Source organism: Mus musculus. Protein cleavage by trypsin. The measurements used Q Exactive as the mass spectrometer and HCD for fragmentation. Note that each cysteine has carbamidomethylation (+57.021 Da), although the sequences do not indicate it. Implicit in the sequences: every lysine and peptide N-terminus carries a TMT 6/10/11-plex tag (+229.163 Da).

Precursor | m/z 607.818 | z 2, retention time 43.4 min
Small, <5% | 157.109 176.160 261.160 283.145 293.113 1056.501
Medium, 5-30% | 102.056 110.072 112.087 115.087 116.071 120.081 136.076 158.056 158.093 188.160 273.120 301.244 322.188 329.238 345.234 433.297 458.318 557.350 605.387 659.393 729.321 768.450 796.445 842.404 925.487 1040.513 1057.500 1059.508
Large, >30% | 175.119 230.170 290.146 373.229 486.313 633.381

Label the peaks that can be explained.
* 175.119 = y1
* 290.146 = y2
* 729.321 = y5
* 842.404 = y6
* 373.229 = b1
* 486.313 = b2
* 633.381 = b3
* 796.445 = b4
* 925.487 = b5
* 1040.513 = b6
* 157.109 = y1-H2O
* 158.093 = y1-NH3
* 273.120 = y2-NH3
* 345.234 = a1
* 458.318 = a2
* 605.387 = a3
* 768.450 = a4
* 261.160 = int LF
* 293.113 = int YE
* 102.056 = immonium E
* 112.087 = immonium R-NH3
* 120.081 = immonium F
* 136.076 = immonium Y
* 230.170 = intact tag

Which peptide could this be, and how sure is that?
1) E(me)LFYEDR (confidence 0.90)

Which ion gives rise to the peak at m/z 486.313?
The m/z 486.313 peak is b2, meaning the first 2 residues (EL), charge 1+.

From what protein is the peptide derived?
Four and a half LIM domains protein 3 (Fhl3, Q9R059), residues 53 to 59.